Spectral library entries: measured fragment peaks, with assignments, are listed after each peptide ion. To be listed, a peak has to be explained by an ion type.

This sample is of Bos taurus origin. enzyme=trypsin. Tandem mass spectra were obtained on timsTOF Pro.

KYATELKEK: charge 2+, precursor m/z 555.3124
(258.145;0.04) y2-H2O | (335.212;0.03) a3 | (363.207;0.05) b3 | (386.237;0.02) y3-H2O
(404.254;0.05) y3 | (464.259;0.02) b4 | (482.255;0.07) b8++ | (491.268;0.09) y8++
(499.330;0.02) y4-H2O | (517.334;0.16) y4 | (546.308;0.41) parent-H2O++ | (546.801;1.00) parent-NH3++
(593.286;0.04) b5 | (628.370;0.04) y5-H2O | (646.380;0.12) y5 | (678.388;0.06) a6
(689.356;0.02) b6-NH3 | (706.380;0.13) b6 | (747.427;0.09) y6 | (818.458;0.74) y7
(834.469;0.08) b7 | (963.507;0.16) b8 | (981.526;0.59) y8
Confidence: confident

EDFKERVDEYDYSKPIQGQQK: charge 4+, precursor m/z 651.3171
(339.204;0.03) internal PIQ | (399.734;0.22) y7++ | (571.283;0.05) y5-NH3 | (588.308;0.08) y5
(588.817;0.06) y10++ | (646.332;0.03) y11++ | (646.817;0.68) parent-H2O++++ | (647.065;1.00) parent-NH3++++
(647.316;0.85) parent-NH3++++ M+1 | (649.286;0.05) b5 | (656.294;0.03) b10++ | (695.011;0.05) y17+++
(701.389;0.09) y6 | (704.803;0.03) b11-H2O++ | (705.309;0.05) b11-NH3++ | (713.815;0.04) b11++
(786.734;0.05) y19+++ | (787.069;0.09) y19+++ M+1 | (792.392;0.05) y13++ | (798.446;0.31) y7
(829.852;0.04) b13-H2O++ | (838.852;0.05) b13++ | (849.904;0.03) y14++ | (902.921;0.05) b14++
Confidence: confident